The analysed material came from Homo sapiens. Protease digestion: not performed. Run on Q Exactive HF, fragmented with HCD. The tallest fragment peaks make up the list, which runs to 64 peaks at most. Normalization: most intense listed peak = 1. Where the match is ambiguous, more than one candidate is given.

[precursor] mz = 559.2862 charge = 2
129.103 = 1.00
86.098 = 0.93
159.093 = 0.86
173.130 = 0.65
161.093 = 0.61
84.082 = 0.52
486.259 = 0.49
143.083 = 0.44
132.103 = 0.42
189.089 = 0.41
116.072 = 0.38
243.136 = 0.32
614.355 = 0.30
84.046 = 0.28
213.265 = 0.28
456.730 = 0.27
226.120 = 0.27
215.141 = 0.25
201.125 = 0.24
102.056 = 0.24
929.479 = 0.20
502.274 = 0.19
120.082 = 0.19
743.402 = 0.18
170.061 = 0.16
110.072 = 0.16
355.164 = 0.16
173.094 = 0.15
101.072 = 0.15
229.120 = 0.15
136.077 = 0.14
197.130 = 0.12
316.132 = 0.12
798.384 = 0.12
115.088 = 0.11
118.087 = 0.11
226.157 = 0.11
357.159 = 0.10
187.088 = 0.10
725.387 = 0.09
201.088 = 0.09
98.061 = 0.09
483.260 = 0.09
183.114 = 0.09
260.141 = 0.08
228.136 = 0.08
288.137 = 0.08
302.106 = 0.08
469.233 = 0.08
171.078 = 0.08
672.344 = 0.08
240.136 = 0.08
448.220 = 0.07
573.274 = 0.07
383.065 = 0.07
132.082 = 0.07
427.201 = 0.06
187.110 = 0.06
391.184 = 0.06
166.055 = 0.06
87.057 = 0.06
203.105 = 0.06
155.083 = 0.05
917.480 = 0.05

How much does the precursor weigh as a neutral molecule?
1116.558 Da, where the mass equals 2 times (m/z − 1.00728).

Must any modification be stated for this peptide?
No, there is none to report.

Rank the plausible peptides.
* STWEKPQEL (99%)

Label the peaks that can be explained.
  86.098 immonium L/I
  159.093 immonium W
  161.093 a2
  84.082 immonium K-NH3
  486.259 y4
  132.103 y1
  189.089 b2
  243.136 y2-H2O
  614.355 y5
  84.046 immonium E-H2O
  456.730 y7-NH3++
  102.056 immonium E
  929.479 y7
  743.402 y6
  355.164 int. PQE
  101.072 immonium Q
  357.159 b3-H2O
  725.387 y6-H2O
  483.260 int. EKPQ
  469.233 y4-NH3
  171.078 b2-H2O

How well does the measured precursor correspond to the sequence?
The calculated m/z comes out at 559.2798, for an error of +11.4 ppm.

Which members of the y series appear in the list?
y1, y4, y5, y6 and y7.